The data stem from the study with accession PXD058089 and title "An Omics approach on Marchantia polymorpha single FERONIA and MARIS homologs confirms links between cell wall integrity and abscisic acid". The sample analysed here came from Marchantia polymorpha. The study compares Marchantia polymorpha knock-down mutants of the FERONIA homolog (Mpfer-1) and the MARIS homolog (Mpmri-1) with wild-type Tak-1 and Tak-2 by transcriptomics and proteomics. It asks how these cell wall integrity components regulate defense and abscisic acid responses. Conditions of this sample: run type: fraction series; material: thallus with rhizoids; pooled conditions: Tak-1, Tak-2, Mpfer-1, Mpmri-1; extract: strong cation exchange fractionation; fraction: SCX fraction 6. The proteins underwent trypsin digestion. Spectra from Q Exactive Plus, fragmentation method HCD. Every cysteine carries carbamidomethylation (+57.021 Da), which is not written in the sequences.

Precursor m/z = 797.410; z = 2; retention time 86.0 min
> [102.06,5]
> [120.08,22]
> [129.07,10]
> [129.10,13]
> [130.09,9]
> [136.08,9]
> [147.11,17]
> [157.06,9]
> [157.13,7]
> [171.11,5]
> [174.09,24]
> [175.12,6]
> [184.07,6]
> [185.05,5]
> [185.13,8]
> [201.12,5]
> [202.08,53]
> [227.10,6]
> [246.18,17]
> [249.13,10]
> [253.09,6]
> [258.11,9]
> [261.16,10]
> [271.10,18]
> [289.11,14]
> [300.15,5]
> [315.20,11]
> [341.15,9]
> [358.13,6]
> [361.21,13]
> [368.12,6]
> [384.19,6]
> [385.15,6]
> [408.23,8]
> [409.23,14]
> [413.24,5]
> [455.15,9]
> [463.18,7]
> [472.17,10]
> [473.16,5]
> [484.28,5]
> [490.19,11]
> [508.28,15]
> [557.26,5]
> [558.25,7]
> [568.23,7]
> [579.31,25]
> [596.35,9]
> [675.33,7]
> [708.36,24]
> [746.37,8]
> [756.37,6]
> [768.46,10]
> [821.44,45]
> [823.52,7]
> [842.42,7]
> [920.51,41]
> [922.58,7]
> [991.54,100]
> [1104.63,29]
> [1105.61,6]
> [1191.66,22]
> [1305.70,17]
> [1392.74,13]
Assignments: 147.11: y1; 246.18: y2; 361.21: y3; 508.28: y4; 579.31: y5; 708.36: y6; 821.44: y7; 920.51: y8; 991.54: y9; 1104.63: y10; 1191.66: y11; 1305.70: y12; 1392.74: y13; 202.08: b2; 289.11: b3; 490.19: b5; 129.10: y1-H2O; 130.09: y1-NH3; 184.07: b2-H2O; 185.05: b2-NH3; 271.10: b3-H2O; 385.15: b4-H2O; 472.17: b5-H2O; 473.16: b5-NH3; 174.09: a2; 157.13: IA-CO internal; 171.11: AV internal; 185.13: IA internal; 201.12: SI internal; 413.24: AVLE internal; 463.18: EAFD internal; 102.06: immonium E; 120.08: immonium F
Top hit: NSSNSIAVLEAFDVK (prob. 0.99)
Molecular formula: C69H112N18O25
Share of listed intensity explained: 72%
Bonds covered: 13 of 14
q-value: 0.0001
Source protein: G domain-containing protein (AXG93_509s1460, A0A176WAI1)
Position in protein: 911-925
Species: Marchantia polymorpha
Stretches of unproven order: N1-S2